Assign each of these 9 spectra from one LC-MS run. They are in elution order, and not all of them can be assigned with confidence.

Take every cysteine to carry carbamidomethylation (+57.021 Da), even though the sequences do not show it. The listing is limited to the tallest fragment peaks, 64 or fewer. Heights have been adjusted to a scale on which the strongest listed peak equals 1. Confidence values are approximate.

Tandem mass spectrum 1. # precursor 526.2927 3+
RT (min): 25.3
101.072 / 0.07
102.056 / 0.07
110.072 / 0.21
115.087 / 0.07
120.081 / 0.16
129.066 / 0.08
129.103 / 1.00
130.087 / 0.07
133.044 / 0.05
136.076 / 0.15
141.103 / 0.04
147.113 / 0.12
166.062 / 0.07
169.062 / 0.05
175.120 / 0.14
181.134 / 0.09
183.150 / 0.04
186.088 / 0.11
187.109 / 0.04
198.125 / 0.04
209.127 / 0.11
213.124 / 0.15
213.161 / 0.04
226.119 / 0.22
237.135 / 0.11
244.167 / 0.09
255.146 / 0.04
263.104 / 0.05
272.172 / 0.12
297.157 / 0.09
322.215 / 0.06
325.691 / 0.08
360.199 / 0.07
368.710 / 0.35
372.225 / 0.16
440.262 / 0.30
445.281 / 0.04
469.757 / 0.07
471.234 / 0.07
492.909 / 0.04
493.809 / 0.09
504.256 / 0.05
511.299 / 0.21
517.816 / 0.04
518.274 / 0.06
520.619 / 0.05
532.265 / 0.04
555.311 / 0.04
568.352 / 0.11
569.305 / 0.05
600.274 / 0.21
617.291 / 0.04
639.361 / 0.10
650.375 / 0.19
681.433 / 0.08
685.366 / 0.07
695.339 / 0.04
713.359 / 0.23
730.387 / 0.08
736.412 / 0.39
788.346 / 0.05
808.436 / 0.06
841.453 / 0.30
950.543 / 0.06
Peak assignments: 101.072 -> immonium Q; 102.056 -> immonium E; 175.120 -> y1; 255.146 -> y2-NH3; 272.172 -> y2; 297.157 -> int(PQA); 360.199 -> y7-NH3++; 368.710 -> y7++; 440.262 -> y4; 469.757 -> b8++; 471.234 -> b4; 511.299 -> y5; 520.619 -> precursor-NH3+++; 569.305 -> b10++; 600.274 -> b5; 639.361 -> y6; 685.366 -> a6; 713.359 -> b6; 736.412 -> y7; 841.453 -> b7
Sequences that fit:
- GRQEELKPQAPAPR | confident, 99%
Measured neutral mass: 1575.856 Da | Termini: one end was not made by the enzyme

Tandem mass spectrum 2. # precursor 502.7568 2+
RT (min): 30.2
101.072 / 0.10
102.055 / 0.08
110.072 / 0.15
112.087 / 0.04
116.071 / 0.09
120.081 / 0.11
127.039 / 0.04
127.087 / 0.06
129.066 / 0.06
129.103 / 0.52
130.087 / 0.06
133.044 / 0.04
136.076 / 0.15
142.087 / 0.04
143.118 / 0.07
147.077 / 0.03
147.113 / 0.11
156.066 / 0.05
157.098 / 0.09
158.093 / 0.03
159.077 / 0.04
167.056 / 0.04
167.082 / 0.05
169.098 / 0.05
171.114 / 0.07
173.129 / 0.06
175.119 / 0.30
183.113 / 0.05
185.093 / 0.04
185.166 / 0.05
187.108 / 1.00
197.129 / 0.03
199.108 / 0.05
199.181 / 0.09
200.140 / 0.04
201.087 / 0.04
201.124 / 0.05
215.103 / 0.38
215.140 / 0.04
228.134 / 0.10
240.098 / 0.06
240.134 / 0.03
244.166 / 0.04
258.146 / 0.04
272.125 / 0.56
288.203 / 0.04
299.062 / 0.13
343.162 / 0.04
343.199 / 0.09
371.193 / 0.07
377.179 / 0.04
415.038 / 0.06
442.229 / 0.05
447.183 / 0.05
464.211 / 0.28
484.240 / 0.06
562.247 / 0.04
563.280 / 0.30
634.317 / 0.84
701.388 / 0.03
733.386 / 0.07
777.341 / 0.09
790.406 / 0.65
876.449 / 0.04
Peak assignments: 112.087 -> immonium R-NH3; 129.103 -> int(VG-CO); 143.118 -> int(VA-CO); 157.098 -> int(VG); 158.093 -> y1-NH3; 171.114 -> int(VA); 175.119 -> y1; 187.108 -> a2; 215.103 -> b2; 228.134 -> int(GVA); 240.134 -> int(AVS-H2O); 258.146 -> int(AVS); 272.125 -> b3; 343.199 -> a4; 371.193 -> b4; 377.179 -> y3; 442.229 -> b5; 447.183 -> y4-NH3; 464.211 -> y4; 563.280 -> y5; 634.317 -> y6; 733.386 -> y7; 790.406 -> y8
Sequences that fit:
- DVGVAVSSDR | confident, 99%
Measured neutral mass: 1003.499 Da | Termini: one end was not made by the enzyme

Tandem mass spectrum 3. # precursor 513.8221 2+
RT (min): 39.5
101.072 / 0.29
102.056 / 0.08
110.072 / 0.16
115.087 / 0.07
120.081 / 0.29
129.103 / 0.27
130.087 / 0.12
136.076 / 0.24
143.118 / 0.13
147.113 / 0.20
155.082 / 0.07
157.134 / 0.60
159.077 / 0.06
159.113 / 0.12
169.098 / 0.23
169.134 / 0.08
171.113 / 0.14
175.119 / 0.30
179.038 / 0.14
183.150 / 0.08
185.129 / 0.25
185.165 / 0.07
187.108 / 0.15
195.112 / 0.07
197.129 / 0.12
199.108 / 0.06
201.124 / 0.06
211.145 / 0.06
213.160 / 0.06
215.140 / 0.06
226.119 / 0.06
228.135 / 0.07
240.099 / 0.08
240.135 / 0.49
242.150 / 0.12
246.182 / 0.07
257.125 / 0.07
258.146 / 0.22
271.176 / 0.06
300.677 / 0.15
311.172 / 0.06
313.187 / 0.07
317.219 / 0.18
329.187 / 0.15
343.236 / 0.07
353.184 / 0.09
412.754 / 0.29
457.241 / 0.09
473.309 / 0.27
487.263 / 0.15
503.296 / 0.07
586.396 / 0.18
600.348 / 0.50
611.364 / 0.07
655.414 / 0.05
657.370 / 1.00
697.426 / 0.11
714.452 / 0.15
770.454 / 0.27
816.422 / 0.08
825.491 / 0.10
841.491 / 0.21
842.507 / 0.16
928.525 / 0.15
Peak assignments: 101.072 -> immonium Q; 129.103 -> y1-H2O; 130.087 -> y1-NH3; 147.113 -> y1; 157.134 -> a2; 185.129 -> b2; 228.135 -> int(GVA); 246.182 -> y2; 313.187 -> b3; 317.219 -> y3; 473.309 -> y5; 586.396 -> y6; 697.426 -> y7-NH3; 714.452 -> y7; 825.491 -> y8-NH3; 842.507 -> y8
Sequences that fit:
- ALQQIGVAVK | confident, 99%
Measured neutral mass: 1025.630 Da | Termini: one end was not made by the enzyme

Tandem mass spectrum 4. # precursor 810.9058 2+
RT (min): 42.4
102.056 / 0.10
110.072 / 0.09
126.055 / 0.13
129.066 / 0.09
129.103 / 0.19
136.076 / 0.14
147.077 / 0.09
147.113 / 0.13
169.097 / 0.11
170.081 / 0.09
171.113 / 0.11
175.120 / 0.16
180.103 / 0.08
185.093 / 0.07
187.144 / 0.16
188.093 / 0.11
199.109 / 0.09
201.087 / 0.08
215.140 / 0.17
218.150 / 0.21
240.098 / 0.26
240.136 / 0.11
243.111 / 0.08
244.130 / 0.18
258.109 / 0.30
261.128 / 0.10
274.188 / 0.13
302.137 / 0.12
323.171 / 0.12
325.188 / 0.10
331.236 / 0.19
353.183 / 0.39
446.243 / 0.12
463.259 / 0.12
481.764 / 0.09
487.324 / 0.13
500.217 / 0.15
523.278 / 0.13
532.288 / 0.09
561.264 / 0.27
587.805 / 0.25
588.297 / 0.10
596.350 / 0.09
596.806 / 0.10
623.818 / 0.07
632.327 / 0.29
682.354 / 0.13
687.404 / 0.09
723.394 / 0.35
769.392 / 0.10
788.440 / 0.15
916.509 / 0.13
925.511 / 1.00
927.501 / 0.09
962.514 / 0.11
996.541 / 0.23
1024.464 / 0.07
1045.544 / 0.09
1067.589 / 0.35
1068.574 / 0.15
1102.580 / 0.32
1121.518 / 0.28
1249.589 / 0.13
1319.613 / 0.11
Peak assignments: 102.056 -> a1; 129.103 -> y1-H2O; 147.113 -> y1; 218.150 -> y2; 240.098 -> b2-H2O; 258.109 -> b2; 302.137 -> int(TAE); 331.236 -> y3; 353.183 -> b3-H2O; 487.324 -> y5; 500.217 -> b4-H2O; 523.278 -> y10++; 687.404 -> y7; 788.440 -> y8; 916.509 -> y9; 1045.544 -> y10; 1102.580 -> y11; 1249.589 -> y12
Sequences that fit:
- EQLM[+15.9949]GEQTAEGVLAK with an M+1 precursor | confident, 99%
Measured neutral mass: 1619.797 Da (M+1 peak)

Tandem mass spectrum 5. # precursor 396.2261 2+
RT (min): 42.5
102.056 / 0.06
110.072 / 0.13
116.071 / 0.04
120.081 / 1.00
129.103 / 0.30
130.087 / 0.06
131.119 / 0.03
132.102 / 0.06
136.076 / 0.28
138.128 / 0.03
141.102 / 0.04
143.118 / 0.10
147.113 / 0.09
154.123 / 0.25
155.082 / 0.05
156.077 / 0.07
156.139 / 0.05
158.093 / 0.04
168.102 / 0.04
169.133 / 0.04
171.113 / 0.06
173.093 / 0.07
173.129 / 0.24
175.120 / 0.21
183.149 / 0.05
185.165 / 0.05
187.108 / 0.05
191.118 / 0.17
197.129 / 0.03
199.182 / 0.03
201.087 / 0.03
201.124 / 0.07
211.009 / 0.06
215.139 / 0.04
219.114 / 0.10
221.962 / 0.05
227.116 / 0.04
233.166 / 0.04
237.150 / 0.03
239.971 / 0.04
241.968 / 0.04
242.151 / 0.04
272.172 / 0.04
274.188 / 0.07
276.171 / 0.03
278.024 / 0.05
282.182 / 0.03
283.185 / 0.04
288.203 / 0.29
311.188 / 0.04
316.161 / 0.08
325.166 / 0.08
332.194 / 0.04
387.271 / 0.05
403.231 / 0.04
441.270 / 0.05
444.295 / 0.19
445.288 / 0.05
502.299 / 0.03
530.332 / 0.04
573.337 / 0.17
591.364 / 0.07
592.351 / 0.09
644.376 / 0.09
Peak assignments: 102.056 -> immonium E; 120.081 -> immonium F; 158.093 -> y1-NH3; 175.120 -> y1; 191.118 -> a2; 219.114 -> b2; 242.151 -> int(AGI); 274.188 -> y2; 403.231 -> y3; 573.337 -> y5; 644.376 -> y6
Sequences that fit:
- FAGIEVR | possible, 45%
- FAAVDLR | unlikely, 20%
Another sequence also explains some of the peaks.
Measured neutral mass: 790.438 Da

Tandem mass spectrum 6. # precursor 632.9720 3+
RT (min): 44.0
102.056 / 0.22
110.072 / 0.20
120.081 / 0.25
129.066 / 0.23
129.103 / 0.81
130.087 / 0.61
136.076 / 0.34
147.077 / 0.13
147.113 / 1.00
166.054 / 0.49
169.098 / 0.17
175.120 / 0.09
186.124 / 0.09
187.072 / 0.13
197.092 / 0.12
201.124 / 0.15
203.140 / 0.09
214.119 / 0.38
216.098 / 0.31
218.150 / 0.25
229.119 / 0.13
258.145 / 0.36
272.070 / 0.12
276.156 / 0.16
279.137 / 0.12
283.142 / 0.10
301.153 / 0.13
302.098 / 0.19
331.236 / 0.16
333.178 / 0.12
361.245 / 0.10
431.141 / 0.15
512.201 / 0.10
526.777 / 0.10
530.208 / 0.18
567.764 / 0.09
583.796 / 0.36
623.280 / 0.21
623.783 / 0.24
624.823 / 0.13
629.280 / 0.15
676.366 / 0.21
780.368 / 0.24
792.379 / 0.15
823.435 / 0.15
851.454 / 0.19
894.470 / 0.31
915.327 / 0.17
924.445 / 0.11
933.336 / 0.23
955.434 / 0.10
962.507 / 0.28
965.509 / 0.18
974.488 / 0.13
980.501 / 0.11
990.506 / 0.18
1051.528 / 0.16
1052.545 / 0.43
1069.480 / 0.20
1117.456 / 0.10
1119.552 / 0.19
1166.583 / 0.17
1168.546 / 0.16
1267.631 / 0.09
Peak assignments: 102.056 -> immonium E; 129.103 -> y1-H2O; 130.087 -> y1-NH3; 136.076 -> immonium Y; 147.113 -> y1; 197.092 -> b2-H2O; 258.145 -> y2-H2O; 276.156 -> y2; 301.153 -> int(KDG); 302.098 -> int(N[+0.9840]GE); 333.178 -> y3; 431.141 -> int(N[+0.9840]GEE); 512.201 -> b5-H2O; 530.208 -> b5; 629.280 -> b6; 792.379 -> y7; 924.445 -> b9-NH3; 955.434 -> y8; 1069.480 -> y9; 1168.546 -> y10; 1267.631 -> y11
Sequences that fit:
- VN[+0.9840]GEEVVVNYTDKDGEK with an M+1 precursor | probable, 90%
Measured neutral mass: 1895.894 Da (M+1 peak)

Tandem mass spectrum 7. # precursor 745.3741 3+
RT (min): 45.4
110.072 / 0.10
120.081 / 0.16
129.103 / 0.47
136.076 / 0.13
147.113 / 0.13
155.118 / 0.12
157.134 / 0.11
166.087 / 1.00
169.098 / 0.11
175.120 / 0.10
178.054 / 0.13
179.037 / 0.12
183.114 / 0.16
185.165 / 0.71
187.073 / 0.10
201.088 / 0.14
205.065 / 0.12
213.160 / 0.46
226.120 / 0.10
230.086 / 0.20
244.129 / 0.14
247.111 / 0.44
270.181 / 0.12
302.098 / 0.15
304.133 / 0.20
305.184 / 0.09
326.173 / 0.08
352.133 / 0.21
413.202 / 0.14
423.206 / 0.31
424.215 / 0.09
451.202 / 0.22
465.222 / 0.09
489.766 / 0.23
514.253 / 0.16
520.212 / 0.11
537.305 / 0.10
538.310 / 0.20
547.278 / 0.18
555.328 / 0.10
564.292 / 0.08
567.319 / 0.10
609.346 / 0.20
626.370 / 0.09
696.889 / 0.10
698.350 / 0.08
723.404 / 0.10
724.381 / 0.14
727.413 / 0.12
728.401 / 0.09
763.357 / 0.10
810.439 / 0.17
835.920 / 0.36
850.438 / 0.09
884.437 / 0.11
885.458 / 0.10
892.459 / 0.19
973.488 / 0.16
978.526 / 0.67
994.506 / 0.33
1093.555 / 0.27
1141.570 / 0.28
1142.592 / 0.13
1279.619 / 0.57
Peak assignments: 120.081 -> immonium F; 183.114 -> b2-CH4SO; 201.088 -> y2-H2O; 247.111 -> b2; 304.133 -> b3; 352.133 -> int(M[+15.9949]GF); 423.206 -> a4; 451.202 -> b4; 465.222 -> int(M[+15.9949]GFI); 514.253 -> y10-NH3++; 547.278 -> y5; 564.292 -> b5; 763.357 -> y7; 835.920 -> y17++; 892.459 -> y18++; 973.488 -> y9; 994.506 -> y20++; 1093.555 -> b11; 1141.570 -> y11
Sequences that fit:
- VM[+15.9949]GFIGGTADKPAPITDKEAEA | probable, 90%
Measured neutral mass: 2233.100 Da | Termini: one end was not made by the enzyme

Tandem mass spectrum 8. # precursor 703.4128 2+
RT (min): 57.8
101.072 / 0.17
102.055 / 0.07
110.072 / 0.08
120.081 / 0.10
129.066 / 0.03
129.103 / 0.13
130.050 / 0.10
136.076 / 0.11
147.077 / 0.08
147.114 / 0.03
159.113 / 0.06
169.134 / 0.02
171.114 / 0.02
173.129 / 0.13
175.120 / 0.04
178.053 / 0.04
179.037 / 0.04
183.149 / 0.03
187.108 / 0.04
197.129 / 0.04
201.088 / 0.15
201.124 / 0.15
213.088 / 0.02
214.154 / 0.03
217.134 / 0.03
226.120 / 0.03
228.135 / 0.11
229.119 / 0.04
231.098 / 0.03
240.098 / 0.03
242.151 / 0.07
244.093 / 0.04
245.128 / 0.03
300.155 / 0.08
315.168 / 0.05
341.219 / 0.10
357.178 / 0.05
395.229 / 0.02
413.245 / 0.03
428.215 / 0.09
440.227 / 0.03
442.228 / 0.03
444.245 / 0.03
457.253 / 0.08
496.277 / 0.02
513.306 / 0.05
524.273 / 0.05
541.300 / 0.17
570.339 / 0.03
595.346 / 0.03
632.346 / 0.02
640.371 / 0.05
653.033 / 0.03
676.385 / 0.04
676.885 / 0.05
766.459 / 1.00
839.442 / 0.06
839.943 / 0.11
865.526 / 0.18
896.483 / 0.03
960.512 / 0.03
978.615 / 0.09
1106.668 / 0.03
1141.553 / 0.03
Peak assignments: 101.072 -> immonium Q; 102.055 -> immonium E; 169.134 -> int(VP-CO); 175.120 -> y1; 197.129 -> int(VP); 201.088 -> b2; 201.124 -> int(EV-CO); 214.154 -> int(QL-CO); 228.135 -> int(VQ); 229.119 -> int(EV); 242.151 -> int(QL); 300.155 -> b3; 341.219 -> int(VQL); 357.178 -> int(EVQ); 428.215 -> b4; 440.227 -> y4-NH3; 457.253 -> y4; 513.306 -> a5; 524.273 -> b5-NH3; 541.300 -> b5; 570.339 -> y5; 640.371 -> b6; 766.459 -> y7; 865.526 -> y8; 978.615 -> y9; 1106.668 -> y10
Sequences that fit:
- AEVQLVPVLPANR | confident, 99%
Measured neutral mass: 1404.811 Da | Termini: one end was not made by the enzyme

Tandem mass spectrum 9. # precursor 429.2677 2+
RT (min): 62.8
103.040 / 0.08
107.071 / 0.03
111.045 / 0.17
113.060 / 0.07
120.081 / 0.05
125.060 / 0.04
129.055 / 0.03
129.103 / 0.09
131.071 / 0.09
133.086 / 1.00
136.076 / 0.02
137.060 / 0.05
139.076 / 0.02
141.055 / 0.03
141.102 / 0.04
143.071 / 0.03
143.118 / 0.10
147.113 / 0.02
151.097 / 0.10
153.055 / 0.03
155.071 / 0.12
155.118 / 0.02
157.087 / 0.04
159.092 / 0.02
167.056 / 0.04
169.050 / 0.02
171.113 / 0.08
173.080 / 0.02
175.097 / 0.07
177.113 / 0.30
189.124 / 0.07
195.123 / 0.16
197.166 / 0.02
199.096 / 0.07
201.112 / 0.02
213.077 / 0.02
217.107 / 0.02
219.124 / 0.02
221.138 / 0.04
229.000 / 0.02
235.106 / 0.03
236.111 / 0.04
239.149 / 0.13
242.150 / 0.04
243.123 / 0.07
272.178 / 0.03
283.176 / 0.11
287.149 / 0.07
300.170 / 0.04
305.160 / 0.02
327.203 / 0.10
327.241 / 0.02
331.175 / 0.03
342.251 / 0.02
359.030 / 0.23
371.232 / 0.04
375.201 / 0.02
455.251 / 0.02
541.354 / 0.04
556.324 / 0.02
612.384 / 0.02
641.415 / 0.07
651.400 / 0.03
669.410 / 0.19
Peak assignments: 159.092 -> immonium W; 171.113 -> y2-H2O; 189.124 -> y2; 541.354 -> b4; 612.384 -> b5; 641.415 -> a6; 651.400 -> b6-H2O; 669.410 -> b6
Sequences that fit:
- KIWLAGLG | possible, 40%
Measured neutral mass: 856.521 Da

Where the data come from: Enzyme: trypsin. Mass spectrometer: Q Exactive. Fragmentation method: HCD.